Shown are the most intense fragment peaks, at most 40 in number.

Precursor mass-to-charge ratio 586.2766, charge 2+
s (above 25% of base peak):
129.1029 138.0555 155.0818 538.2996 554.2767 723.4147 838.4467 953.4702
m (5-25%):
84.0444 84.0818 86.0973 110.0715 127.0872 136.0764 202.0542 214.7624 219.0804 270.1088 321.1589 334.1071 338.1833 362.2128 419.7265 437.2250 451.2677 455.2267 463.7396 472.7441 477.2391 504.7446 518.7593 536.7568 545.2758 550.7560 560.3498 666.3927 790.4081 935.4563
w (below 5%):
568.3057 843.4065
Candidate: AM(+15.99)DDGKSIRY 99%
Chemical formula: C48H78N14O18S | Theoretical neutral mass: 1170.5339 Da | Mass error: +4.0 ppm | Share of listed intensity explained: 67% | Source protein: Unconventional myosin-IXa (MYO9A, B2RTY4) | Residues: 1913-1922 | Taxon: Homo sapiens | Measured neutral mass: 1170.539 Da | Residues the ladder does not order: R9-Y10
Matched peaks: p-CH4SO++ 554.2767 | y8+ 953.4702 | y4+ 538.2996 | y6+ 723.4147 | b2-CH4SO+ 155.0818 | y7+ 838.4467 | y9-CH4SO++ 518.7593 | y8++ 477.2391 | y9++ 550.7560 | immonium K-NH3 84.0818 | y7++ 419.7265 | b2+ 219.0804 | y5+ 666.3927 | y2+ 338.1833 | immonium Y 136.0764 | y3+ 451.2677 | immonium L/I 86.0973 | y6++ 362.2128 | b3-CH4SO+ 270.1088 | y8-H2O+ 935.4563 | b3+ 334.1071 | y2-NH3+ 321.1589

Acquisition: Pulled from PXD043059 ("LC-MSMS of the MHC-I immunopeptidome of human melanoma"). Material from Homo sapiens was analysed. Recorded for this sample: extract: MHC class I immunoprecipitated peptides. There was no protease digestion in this experiment. MS/MS acquired on orbitrap.